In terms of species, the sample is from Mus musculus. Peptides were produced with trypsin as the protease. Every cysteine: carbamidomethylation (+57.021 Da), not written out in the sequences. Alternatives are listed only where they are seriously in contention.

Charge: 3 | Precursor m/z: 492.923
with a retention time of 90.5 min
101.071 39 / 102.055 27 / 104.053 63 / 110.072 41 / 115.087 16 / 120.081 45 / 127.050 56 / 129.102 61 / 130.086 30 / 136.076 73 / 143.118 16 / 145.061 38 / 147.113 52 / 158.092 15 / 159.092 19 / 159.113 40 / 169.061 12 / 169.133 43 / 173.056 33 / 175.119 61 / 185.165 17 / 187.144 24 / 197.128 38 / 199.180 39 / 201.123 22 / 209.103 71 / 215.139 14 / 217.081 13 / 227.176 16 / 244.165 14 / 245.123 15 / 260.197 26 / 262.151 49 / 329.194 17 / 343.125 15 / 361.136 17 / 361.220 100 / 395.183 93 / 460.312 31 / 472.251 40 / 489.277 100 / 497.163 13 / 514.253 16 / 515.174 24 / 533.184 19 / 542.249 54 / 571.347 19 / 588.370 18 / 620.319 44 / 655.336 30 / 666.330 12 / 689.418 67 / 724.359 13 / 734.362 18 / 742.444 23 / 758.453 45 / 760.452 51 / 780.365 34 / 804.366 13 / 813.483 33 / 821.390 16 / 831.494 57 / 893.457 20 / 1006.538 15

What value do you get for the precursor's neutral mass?
M = (m/z − 1.00728) × 3 = 1475.747 Da.

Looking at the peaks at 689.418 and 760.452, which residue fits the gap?
Peak-to-peak difference 71.034; matches alanine (A), residue mass 71.037.

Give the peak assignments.
ion	m/z
y1 +K	147.11
y2 +L	260.20
y3^2+ +L	187.14
y4 +S	460.31
y5 +Q	588.37
y6 +T	689.42
y7 +A	760.45
y8 +A	831.49
b2 +GD	173.06
b6	533.18
y1-H2O	129.10
y1-NH3	130.09
y5-NH3	571.35
y7-H2O	742.44
y8-H2O	813.48
b6-H2O	515.17
a2	145.06
int. SGDT	361.14
imm(Q)	101.07

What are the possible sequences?
GDSGDTLAATQSLLK
Confidence: 0.99
Competing matches: -

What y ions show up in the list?
y1, y2, y3, y4, y5, y6, y7 and y8.

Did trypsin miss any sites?
The peptide contains none.

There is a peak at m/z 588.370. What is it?
m/z 588.370: y5, the last 5 residues (QSLLK), charge 1+.